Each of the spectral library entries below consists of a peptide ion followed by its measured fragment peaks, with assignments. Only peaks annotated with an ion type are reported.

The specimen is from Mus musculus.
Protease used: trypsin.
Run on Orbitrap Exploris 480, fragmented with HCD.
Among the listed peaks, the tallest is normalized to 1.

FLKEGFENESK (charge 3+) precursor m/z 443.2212
147.11=1.00 = y1
233.17=0.65 = a2
939.41=0.60 = y8
234.14=0.45 = y2
534.26=0.35 = y9^2
477.23=0.28 = y4
921.40=0.27 = y8-H2O
810.37=0.25 = y7
345.18=0.23 = y3-H2O
606.27=0.23 = y5
722.39=0.20 = b6
462.24=0.18 = internal-KEGF
590.80=0.16 = y10^2
Estimated confidence: confident

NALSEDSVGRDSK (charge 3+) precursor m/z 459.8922
158.09=1.00 = a2
540.25=0.94 = y10^2
531.24=0.80 = y10-H2O^2
234.15=0.68 = y2
863.43=0.62 = y8
562.30=0.60 = y5
596.80=0.49 = y11^2
632.32=0.46 = y12^2
748.40=0.43 = y7
Estimated confidence: confident

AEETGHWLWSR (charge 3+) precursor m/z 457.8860
747.39=1.00 = y5
561.32=0.61 = y4
173.09=0.56 = a2
201.09=0.39 = b2
448.23=0.37 = y3
442.73=0.26 = y6^2
521.77=0.23 = y8^2
262.15=0.23 = y2
941.47=0.22 = y7
884.46=0.20 = y6
175.12=0.19 = y1
159.09=0.14 = immonium W
296.13=0.13 = internal-TGH
195.09=0.13 = internal-GH
Estimated confidence: confident